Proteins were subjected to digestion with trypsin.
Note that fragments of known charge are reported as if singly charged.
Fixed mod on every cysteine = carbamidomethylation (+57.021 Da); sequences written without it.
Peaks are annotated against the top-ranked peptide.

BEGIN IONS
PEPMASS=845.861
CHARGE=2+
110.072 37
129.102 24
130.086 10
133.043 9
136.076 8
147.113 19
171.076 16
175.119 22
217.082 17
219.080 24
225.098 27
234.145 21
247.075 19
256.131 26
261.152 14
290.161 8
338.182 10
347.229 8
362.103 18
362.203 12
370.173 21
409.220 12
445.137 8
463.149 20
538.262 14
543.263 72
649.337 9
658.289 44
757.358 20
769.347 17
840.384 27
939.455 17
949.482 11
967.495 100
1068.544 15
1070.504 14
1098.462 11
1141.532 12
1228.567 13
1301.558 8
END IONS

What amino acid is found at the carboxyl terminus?
It is arginine (R).

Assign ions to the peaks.
y(1) +R: 175.12
y(5): 543.26
y(6) +N[+0.9840]: 658.29
y(7) +V: 757.36
y(9) +PI: 967.50
y(10) +T: 1068.54
y(11) +C: 1228.57
b(2) +DM: 247.08
b(3) +D: 362.10
b(4) +T: 463.15
y(7)-H2O²⁺: 370.17
y(9)-H2O: 949.48
b(4)-H2O: 445.14
a(2): 219.08
int. DT: 217.08
int. HS: 225.10
H immonium: 110.07
C(cam) immonium: 133.04

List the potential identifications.
DMDTCTPIVN[+0.9840]GHSSR (confidence 0.99)

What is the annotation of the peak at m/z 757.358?
m/z 757.358 represents y(7), namely the last 7 residues (VNGHSSR), charge 1+.

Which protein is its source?
Transmembrane 9 superfamily member (LOC118273588, A0A9R0DB83, Spodoptera frugiperda), residues 171 to 185 (not unique: other genes encoding it, 1).

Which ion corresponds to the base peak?
The signal at m/z 967.495 corresponds to y(9), namely the last 9 residues (PIVNGHSSR), charge 1+.